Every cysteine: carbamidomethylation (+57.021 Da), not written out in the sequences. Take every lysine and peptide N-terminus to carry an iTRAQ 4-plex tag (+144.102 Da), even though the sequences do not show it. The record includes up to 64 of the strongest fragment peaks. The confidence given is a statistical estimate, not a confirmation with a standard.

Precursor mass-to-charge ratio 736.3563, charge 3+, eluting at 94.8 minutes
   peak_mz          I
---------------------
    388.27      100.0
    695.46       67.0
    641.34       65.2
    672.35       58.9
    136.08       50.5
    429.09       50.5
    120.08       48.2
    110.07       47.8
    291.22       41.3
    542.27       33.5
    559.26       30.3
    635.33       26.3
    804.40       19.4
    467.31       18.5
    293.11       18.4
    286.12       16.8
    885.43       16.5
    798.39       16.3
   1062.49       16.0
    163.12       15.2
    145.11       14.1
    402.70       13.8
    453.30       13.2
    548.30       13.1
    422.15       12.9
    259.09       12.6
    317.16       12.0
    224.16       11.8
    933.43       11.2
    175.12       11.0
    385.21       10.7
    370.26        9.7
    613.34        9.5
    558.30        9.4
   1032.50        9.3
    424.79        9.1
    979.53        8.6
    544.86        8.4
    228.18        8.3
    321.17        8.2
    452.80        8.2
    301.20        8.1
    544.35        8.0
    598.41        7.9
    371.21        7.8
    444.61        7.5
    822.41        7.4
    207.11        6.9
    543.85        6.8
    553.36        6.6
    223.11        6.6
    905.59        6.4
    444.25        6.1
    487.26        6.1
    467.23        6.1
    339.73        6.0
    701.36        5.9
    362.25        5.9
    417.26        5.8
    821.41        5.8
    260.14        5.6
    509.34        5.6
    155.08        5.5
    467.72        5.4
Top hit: GDPQVYEELFSYSCPK 99%
Modified residues: only the fixed ones; Monoisotopic mass: 2206.0496 Da; Explained intensity: 48%; Organism: Homo sapiens
Assignments:
- 388.27: y2
- 641.34: b5
- 136.08: Y immonium
- 120.08: F immonium
- 291.22: y1
- 542.27: b4
- 635.33: y4
- 804.40: b6
- 293.11: int. YE
- 885.43: y6
- 798.39: y5
- 1062.49: b8
- 145.11: cleaved tag
- 548.30: y3
- 422.15: int. YEE
- 259.09: int. EE
- 317.16: b2
- 370.26: y2-H2O
- 613.34: a5
- 1032.50: y7

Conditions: Organism of origin: Homo sapiens. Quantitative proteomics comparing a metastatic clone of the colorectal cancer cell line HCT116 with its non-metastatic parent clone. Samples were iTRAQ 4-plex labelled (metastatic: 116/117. Experimental condition: strain: HCT116; material: cells; health: colorectal cancer; itraq mix: metastatic clone (116, 117) vs non-metastatic parent clone (114, 115). The sample was digested using trypsin. MS used: LTQ Orbitrap Velos.